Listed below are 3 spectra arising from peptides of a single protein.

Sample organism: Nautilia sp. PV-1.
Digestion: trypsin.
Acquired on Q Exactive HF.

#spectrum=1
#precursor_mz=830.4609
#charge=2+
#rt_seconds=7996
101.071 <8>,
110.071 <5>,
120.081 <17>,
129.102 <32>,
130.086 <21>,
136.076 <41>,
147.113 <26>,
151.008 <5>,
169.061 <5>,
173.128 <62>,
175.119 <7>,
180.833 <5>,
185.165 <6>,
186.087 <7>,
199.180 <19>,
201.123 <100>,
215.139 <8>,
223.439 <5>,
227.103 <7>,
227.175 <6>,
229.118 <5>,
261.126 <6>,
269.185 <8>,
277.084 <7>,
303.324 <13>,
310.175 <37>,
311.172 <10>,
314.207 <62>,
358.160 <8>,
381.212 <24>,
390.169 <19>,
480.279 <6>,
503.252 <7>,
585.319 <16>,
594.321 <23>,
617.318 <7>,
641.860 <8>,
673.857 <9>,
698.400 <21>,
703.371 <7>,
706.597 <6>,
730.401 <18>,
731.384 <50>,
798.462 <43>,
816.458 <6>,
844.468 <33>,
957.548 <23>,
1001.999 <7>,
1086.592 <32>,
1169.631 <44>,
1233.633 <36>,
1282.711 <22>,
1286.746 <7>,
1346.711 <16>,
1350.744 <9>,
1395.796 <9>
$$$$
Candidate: TVIIM(+15.99)ELIHNVAYK (confident)
Marked peaks:
m/z 147.113: y1
m/z 310.175: y2
m/z 381.212: y3
m/z 480.279: y4
m/z 594.321: y5
m/z 731.384: y6
m/z 844.468: y7
m/z 957.548: y8
m/z 1086.592: y9
m/z 1233.633: y10
m/z 617.318: y10²⁺
m/z 1346.711: y11
m/z 673.857: y11²⁺
m/z 730.401: y12²⁺
m/z 201.123: b2
m/z 314.207: b3
m/z 703.371: b6
m/z 816.458: b7
m/z 1350.744: b12
m/z 129.102: y1-H2O
m/z 130.086: y1-NH3
m/z 1169.631: y10-CH4SO
m/z 585.319: y10-CH4SO²⁺
m/z 1282.711: y11-CH4SO
m/z 641.860: y11-CH4SO²⁺
m/z 1395.796: y12-CH4SO
m/z 698.400: y12-CH4SO²⁺
m/z 1286.746: b12-CH4SO
m/z 173.128: a2
m/z 798.462: precursor-CH4SO²⁺
m/z 199.180: int(II-CO)
m/z 227.175: int(II)
m/z 261.126: int(IM(+15.99))
m/z 277.084: int(M(+15.99)E)
m/z 390.169: int(IM(+15.99)E)
m/z 503.252: int(IIM(+15.99)E)
m/z 110.071: immonium H
m/z 136.076: immonium Y

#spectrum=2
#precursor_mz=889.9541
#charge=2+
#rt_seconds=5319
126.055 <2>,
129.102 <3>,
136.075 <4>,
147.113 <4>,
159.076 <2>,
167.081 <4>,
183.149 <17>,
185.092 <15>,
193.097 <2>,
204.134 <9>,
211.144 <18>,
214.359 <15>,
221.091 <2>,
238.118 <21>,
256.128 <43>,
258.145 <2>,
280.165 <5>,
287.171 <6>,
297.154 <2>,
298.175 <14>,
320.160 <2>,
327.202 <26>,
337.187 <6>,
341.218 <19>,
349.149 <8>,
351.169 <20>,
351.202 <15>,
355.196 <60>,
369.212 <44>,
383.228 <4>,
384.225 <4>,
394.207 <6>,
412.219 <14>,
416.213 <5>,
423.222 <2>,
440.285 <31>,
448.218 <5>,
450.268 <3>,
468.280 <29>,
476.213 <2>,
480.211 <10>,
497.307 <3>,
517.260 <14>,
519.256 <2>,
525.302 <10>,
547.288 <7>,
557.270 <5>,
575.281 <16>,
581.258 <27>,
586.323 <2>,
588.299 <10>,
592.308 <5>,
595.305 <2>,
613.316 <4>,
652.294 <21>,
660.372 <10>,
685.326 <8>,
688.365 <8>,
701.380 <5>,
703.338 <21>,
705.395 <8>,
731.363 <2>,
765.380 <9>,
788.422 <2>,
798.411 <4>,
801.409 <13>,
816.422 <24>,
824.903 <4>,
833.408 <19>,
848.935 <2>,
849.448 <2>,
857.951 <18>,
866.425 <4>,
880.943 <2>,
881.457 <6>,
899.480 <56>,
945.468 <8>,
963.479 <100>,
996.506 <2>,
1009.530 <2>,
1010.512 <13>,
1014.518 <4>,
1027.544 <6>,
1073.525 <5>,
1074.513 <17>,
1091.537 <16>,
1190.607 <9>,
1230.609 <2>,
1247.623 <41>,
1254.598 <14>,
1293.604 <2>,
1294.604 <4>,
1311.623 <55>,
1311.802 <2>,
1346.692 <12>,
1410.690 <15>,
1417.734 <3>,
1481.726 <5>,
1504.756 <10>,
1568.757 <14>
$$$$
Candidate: IPSAVGYQPTLATEM(+15.99)GK (confident)
Marked peaks:
m/z 147.113: y1
m/z 204.134: y2
m/z 351.169: y3
m/z 480.211: y4
m/z 581.258: y5
m/z 652.294: y6
m/z 765.380: y7
m/z 866.425: y8
m/z 963.479: y9
m/z 1091.537: y10
m/z 1254.598: y11
m/z 1311.623: y12
m/z 1410.690: y13
m/z 1481.726: y14
m/z 1568.757: y15
m/z 833.408: y16²⁺
m/z 211.144: b2
m/z 298.175: b3
m/z 369.212: b4
m/z 468.280: b5
m/z 525.302: b6
m/z 688.365: b7
m/z 816.422: b8
m/z 1014.518: b10
m/z 129.102: y1-H2O
m/z 287.171: y3-CH4SO
m/z 416.213: y4-CH4SO
m/z 517.260: y5-CH4SO
m/z 588.299: y6-CH4SO
m/z 701.380: y7-CH4SO
m/z 899.480: y9-CH4SO
m/z 945.468: y9-H2O
m/z 1027.544: y10-CH4SO
m/z 1073.525: y10-H2O
m/z 1074.513: y10-NH3
m/z 1190.607: y11-CH4SO
m/z 1247.623: y12-CH4SO
m/z 1293.604: y12-H2O
m/z 1294.604: y12-NH3
m/z 1346.692: y13-CH4SO
m/z 1417.734: y14-CH4SO
m/z 1504.756: y15-CH4SO
m/z 801.409: y16-CH4SO²⁺
m/z 824.903: y16-NH3²⁺
m/z 280.165: b3-H2O
m/z 351.202: b4-H2O
m/z 450.268: b5-H2O
m/z 798.411: b8-H2O
m/z 996.506: b10-H2O
m/z 183.149: a2
m/z 341.218: a4
m/z 440.285: a5
m/z 497.307: a6
m/z 660.372: a7
m/z 857.951: precursor-CH4SO²⁺
m/z 880.943: precursor-H2O²⁺
m/z 159.076: int(SA)
m/z 167.081: int(PS-H2O)
m/z 185.092: int(PS)
m/z 193.097: int(GY-CO)
m/z 221.091: int(GY)
m/z 238.118: int(PSA-H2O)
m/z 256.128: int(PSA)
m/z 258.145: int(SAV)
m/z 320.160: int(VGY)
m/z 349.149: int(GYQ)
m/z 355.196: int(PSAV)
m/z 383.228: int(PTLA)
m/z 412.219: int(PSAVG)
m/z 448.218: int(VGYQ)
m/z 575.281: int(PSAVGY)
m/z 613.316: int(PTLATE)
m/z 136.075: immonium Y

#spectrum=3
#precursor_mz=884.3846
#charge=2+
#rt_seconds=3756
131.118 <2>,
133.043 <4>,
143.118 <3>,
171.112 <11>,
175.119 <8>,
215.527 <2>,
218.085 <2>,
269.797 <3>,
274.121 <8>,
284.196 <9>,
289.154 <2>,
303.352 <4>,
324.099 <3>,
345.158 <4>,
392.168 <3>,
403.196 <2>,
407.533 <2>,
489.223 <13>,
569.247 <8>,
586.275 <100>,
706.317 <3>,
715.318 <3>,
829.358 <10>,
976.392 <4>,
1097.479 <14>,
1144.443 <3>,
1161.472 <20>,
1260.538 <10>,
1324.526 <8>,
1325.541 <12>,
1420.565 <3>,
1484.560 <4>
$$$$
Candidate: VALC(+57.02)YGQM(+15.99)NEPPGC(+57.02)R (confident)
Marked peaks:
m/z 175.119: y1
m/z 392.168: y3
m/z 489.223: y4
m/z 586.275: y5
m/z 715.318: y6
m/z 829.358: y7
m/z 976.392: y8
m/z 1161.472: y10
m/z 1324.526: y11
m/z 1484.560: y12
m/z 171.112: b2
m/z 284.196: b3
m/z 569.247: y5-NH3
m/z 1097.479: y10-CH4SO
m/z 1144.443: y10-NH3
m/z 1260.538: y11-CH4SO
m/z 1420.565: y12-CH4SO
m/z 143.118: a2
m/z 274.121: int(LC(+57.02))
m/z 324.099: int(C(+57.02)Y)
m/z 345.158: int(ALC(+57.02))
m/z 133.043: immonium C(cam)

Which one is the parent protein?
ATP synthase subunit beta (atpD, B9L7Y7, Nautilia profundicola).

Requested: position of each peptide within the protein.
TVIIMELIHNVAYK (160-173), VALCYGQMNEPPGCR (206-220), IPSAVGYQPTLATEMGK (266-282).

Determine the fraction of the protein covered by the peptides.
The protein has 468 residues and they cover 46 of them (10%).